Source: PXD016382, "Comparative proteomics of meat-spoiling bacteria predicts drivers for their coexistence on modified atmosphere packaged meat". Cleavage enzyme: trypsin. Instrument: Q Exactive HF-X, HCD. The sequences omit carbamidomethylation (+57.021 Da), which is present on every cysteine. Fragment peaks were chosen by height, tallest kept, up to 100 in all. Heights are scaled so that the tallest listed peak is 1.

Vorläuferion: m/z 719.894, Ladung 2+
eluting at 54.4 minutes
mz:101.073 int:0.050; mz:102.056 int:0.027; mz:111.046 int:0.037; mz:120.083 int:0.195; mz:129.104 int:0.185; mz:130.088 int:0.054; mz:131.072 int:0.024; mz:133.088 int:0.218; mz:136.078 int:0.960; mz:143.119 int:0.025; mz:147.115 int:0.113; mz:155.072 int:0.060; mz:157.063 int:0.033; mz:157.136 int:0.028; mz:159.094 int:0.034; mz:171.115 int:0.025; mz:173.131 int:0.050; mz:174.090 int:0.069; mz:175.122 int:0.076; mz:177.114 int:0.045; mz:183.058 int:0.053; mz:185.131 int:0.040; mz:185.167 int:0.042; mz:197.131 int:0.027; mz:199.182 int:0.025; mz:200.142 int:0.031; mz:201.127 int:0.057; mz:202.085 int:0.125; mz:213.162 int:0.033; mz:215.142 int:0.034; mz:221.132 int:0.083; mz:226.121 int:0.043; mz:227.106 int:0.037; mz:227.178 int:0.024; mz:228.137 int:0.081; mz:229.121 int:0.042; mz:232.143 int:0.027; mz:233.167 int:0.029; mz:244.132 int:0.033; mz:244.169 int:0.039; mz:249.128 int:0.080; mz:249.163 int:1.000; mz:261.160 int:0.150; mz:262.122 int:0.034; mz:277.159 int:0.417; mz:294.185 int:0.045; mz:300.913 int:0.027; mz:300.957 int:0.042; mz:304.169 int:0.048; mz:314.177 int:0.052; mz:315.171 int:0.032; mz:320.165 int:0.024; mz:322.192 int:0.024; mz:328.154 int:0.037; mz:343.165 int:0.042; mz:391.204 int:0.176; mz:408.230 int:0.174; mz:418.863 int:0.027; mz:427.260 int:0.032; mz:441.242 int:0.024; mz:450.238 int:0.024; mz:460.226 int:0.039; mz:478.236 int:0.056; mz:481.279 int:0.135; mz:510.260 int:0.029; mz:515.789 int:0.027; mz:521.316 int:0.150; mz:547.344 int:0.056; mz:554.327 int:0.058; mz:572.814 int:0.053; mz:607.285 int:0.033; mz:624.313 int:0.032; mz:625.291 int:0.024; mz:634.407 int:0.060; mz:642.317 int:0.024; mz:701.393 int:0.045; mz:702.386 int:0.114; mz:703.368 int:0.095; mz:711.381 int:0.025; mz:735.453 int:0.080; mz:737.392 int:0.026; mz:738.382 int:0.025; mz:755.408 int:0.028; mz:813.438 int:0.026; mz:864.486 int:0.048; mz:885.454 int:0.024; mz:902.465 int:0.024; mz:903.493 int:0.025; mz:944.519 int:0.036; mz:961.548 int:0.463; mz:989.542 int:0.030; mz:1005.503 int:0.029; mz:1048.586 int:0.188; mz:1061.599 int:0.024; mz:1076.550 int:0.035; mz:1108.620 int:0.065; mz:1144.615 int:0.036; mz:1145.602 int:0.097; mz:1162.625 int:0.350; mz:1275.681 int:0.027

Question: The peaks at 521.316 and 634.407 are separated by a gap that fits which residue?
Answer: For a gap of 113.091, the match is leucine or isoleucine (L/I), with residue mass 113.084.

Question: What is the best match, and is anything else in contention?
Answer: {"YLNSPETLLFNK": "almost certain"}

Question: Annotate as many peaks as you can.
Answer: 102.056 Imm-E; 120.083 Imm-F; 129.104 y1-H2O; 130.088 y1-NH3; 136.078 Imm-Y; 147.115 y1; 174.090 internal NS-CO; 197.131 internal TL-H2O; 199.182 internal LL-CO; 200.142 internal LN-CO; 202.085 internal NS; 215.142 internal TL; 227.106 internal PE; 227.178 internal LL; 228.137 internal LN; 244.132 y2-NH3; 249.163 a2; 261.160 y2; 262.122 internal FN; 277.159 b2; 315.171 internal LNS; 328.154 internal PET; 391.204 b3; 408.230 y3; 441.242 internal PETL; 450.238 a4; 460.226 b4-H2O; 478.236 b4; 481.279 y8^2; 515.789 y9-H2O^2; 521.316 y4; 554.327 internal PETLL; 572.814 y10-H2O^2; 634.407 y5; 701.393 internal PETLLF; 711.381 prec-NH3^2; 735.453 y6; 944.519 y8-NH3; 961.548 y8; 1048.586 y9; 1144.615 y10-H2O; 1145.602 y10-NH3; 1162.625 y10

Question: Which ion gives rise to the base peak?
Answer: The identity of the m/z 249.163 peak is a2: the first 2 residues (YL), charge 1+, minus CO.

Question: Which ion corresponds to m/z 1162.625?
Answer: The peak at m/z 1162.625 is y10: the last 10 residues (NSPETLLFNK), charge 1+.